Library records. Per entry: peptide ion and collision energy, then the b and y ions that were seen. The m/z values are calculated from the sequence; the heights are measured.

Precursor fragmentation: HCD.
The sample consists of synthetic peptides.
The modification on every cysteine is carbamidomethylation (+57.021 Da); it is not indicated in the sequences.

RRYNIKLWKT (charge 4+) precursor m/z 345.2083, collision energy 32
120.066	191	y(1)
157.108	74	b(2)^2+
238.640	77	b(3)^2+
248.160	232	y(2)
295.662	948	b(4)^2+
313.210	32	b(2)
315.531	91	b(7)^3+
352.204	119	b(5)^2+
377.558	45	b(8)^3+
416.251	999	b(6)^2+
420.256	47	b(9)^3+
434.240	99	y(3)
472.793	102	b(7)^2+
476.273	30	b(3)
547.324	22	y(4)
565.833	77	b(8)^2+
590.316	74	b(4)
703.400	75	b(5)
831.495	40	b(6)

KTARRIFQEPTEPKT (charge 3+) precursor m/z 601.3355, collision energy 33
120.066	32	y(1)
230.150	12	b(2)
248.160	44	y(2)
307.198	5	b(5)^2+
345.213	128	y(3)
363.740	2	b(6)^2+
437.275	6	b(7)^2+
457.288	3	b(4)
474.256	3	y(4)
501.304	13	b(8)^2+
565.825	146	b(9)^2+
614.352	17	b(10)^2+
664.875	104	b(11)^2+
672.356	8	y(6)
673.359	6	y(11)^2+
726.473	2	b(6)
729.397	999	b(12)^2+
777.923	45	b(13)^2+
786.928	28	y(13)^2+
841.970	23	b(14)^2+

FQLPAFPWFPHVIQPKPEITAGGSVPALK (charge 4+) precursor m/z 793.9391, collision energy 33
147.113	46	y(1)
260.197	60	y(2)
276.134	999	b(2)
331.234	8	y(3)
336.208	7	y(7)^2+
389.218	146	b(3)
428.287	257	y(4)
527.355	11	y(5)
557.308	6	b(5)
614.387	6	y(6)
620.351	45	y(13)^2+
648.042	5	y(19)^3+
671.409	17	y(7)
680.393	15	y(20)^3+
684.398	7	y(14)^2+
704.377	10	b(6)
728.430	62	y(8)
729.416	23	y(21)^3+
732.925	36	y(15)^2+
791.442	7	y(22)^3+
792.096	7	b(20)^3+
796.954	5	y(16)^2+
799.467	37	y(9)
823.793	101	y(23)^3+
853.496	15	y(17)^2+
872.816	48	y(24)^3+
896.495	8	y(25)^3+
900.515	50	y(10)
903.030	18	y(18)^2+
928.846	80	y(26)^3+
966.541	21	y(27)^3+
967.527	17	b(16)^2+
971.560	16	y(19)^2+
987.509	6	b(8)
1013.599	21	y(11)
1020.086	111	y(20)^2+
1080.575	7	b(18)^2+
1093.620	33	y(21)^2+
1142.642	8	y(12)
1186.660	18	y(22)^2+
1187.641	17	b(20)^2+
1235.186	102	y(23)^2+
1239.694	78	y(13)
1308.720	8	y(24)^2+
1344.239	9	y(25)^2+
1464.842	31	y(15)
1705.985	6	y(17)

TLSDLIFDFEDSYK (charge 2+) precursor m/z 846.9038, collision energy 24
147.113	27	y(1)
215.139	360	b(2)
302.171	73	b(3)
310.176	26	y(2)
397.208	53	y(3)
417.198	204	b(4)
512.235	54	y(4)
530.282	326	b(5)
582.266	3	y(9)^2+
638.808	11	y(10)^2+
641.278	56	y(5)
643.366	161	b(6)
696.322	1	y(11)^2+
739.838	18	y(12)^2+
788.346	116	y(6)
790.435	27	b(7)
796.380	10	y(13)^2+
903.373	267	y(7)
905.461	17	b(8)
1050.442	999	y(8)
1052.530	6	b(9)
1163.526	489	y(9)
1181.573	4	b(10)
1276.610	101	y(10)
1296.599	6	b(11)
1383.631	2	b(12)
1391.637	89	y(11)
1478.669	379	y(12)
1546.695	2	b(13)
1591.753	3	y(13)

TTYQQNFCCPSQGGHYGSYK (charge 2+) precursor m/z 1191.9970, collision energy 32
203.103	113	b(2)
310.176	94	y(2)
397.208	80	y(3)
454.230	323	y(4)
494.225	127	b(4)
617.293	424	y(5)
622.283	140	b(5)
736.326	89	b(6)
754.352	198	y(6)
811.373	205	y(7)
824.338	58	y(14)^2+
868.395	523	y(8)
883.394	103	b(7)
996.453	121	y(9)
1083.485	152	y(10)
1180.538	999	y(11)
1340.569	421	y(12)
1500.599	411	y(13)
1647.668	255	y(14)
1761.711	181	y(15)

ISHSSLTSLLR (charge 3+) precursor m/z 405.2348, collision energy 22
175.119	63	y(1)
201.123	65	b(2)
201.147	40	y(3)^2+
244.663	104	y(4)^2+
256.627	18	b(5)^2+
288.203	331	y(2)
295.187	144	y(5)^2+
313.169	24	b(6)^2+
338.182	18	b(3)
351.729	7	y(6)^2+
363.693	116	b(7)^2+
401.287	350	y(3)
407.209	27	b(8)^2+
425.214	26	b(4)
463.751	6	b(9)^2+
488.319	999	y(4)
507.291	22	y(9)^2+
512.246	191	b(5)
520.293	8	b(10)^2+
550.807	120	y(10)^2+
589.367	414	y(5)
625.330	232	b(6)
702.451	12	y(6)
726.378	49	b(7)
789.483	5	y(7)
813.410	35	b(8)
876.515	17	y(8)

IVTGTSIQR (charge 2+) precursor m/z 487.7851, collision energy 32
175.119	215	y(1)
213.160	153	b(2)
303.178	26	y(2)
314.207	14	b(3)
416.262	36	y(3)
503.294	95	y(4)
604.341	61	y(5)
661.363	232	y(6)
762.410	999	y(7)
861.479	109	y(8)

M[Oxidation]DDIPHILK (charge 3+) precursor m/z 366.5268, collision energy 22
147.113	153	y(1)
255.674	57	y(4)^2+
260.197	97	y(2)
263.070	65	b(2)
304.200	999	y(5)^2+
360.742	286	y(6)^2+
363.150	48	b(6)^2+
373.281	216	y(3)
378.097	63	b(3)
418.255	104	y(7)^2+
475.769	305	y(8)^2+
510.340	123	y(4)
607.393	566	y(5)

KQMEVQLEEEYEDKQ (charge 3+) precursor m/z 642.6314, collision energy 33
147.076	999	y(1)
257.161	91	b(2)
275.171	459	y(2)
308.660	96	b(5)^2+
341.656	105	y(5)^2+
372.689	166	b(6)^2+
388.201	111	b(3)
390.198	530	y(3)
429.231	76	b(7)^2+
493.752	23	b(8)^2+
517.244	416	b(4)
519.241	383	y(4)
616.312	615	b(5)
682.304	432	y(5)
744.371	679	b(6)
811.347	191	y(6)
857.455	287	b(7)
940.389	242	y(7)
986.498	119	b(8)
1069.432	119	y(8)
1115.540	47	b(9)
1182.516	50	y(9)
1244.583	31	b(10)

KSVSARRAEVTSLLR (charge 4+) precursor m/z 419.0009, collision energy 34
144.605	1	y(2)^2+
175.119	216	y(1)
201.147	3	y(3)^2+
216.134	2	b(2)
244.663	3	y(4)^2+
262.496	1	b(7)^3+
288.203	62	y(2)
295.187	5	y(5)^2+
315.203	9	b(3)
329.189	34	b(9)^3+
344.721	1	y(6)^2+
393.241	1	b(7)^2+
400.911	2	y(10)^3+
401.287	34	y(3)
402.235	1	b(4)
409.243	1	y(7)^2+
424.590	8	y(11)^3+
428.759	1	b(8)^2+
453.600	21	y(12)^3+
473.272	1	b(5)
486.623	102	y(13)^3+
488.319	65	y(4)
493.281	5	b(9)^2+
500.295	3	b(14)^3+
515.634	999	y(14)^3+
522.812	7	y(9)^2+
542.815	1	b(10)^2+
589.367	38	y(5)
593.339	3	b(11)^2+
600.862	1	y(10)^2+
636.381	2	y(11)^2+
636.855	5	b(12)^2+
679.897	11	y(12)^2+
688.435	18	y(6)
693.397	2	b(13)^2+
817.478	5	y(7)
888.515	7	y(8)